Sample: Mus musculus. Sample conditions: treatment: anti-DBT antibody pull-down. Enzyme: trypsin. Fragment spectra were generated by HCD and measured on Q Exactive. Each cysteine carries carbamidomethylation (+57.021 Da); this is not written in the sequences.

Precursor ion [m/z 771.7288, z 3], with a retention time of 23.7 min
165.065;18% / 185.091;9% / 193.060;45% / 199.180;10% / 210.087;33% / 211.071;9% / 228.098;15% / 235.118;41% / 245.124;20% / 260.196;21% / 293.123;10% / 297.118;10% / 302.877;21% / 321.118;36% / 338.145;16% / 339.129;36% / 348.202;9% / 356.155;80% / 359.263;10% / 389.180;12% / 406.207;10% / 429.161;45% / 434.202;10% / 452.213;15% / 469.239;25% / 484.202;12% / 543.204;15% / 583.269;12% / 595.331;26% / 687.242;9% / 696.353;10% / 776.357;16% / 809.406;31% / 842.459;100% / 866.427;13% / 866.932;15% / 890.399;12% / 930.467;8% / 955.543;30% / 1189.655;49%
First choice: [Acetyl]-QGQIINPSEDPHLPQEEVLK, favoured
Fragment ions: internal-PS 185.091, b2-H2O 210.087, b2-NH3 211.071, b2 228.098, internal-PH 235.118, y2 260.196, b3-H2O 338.145, b3-NH3 339.129, internal-PHL 348.202, b3 356.155, y3 359.263, internal-PSED 429.161, b4-NH3 452.213, b4 469.239, internal-PQEE 484.202, internal-PQEEV 583.269, y10++ 595.331, internal-PQEEVL 696.353, y14++ 809.406, y7 842.459, y15++ 866.427, y15++ 13C 866.932, y8 955.543, y10 1189.655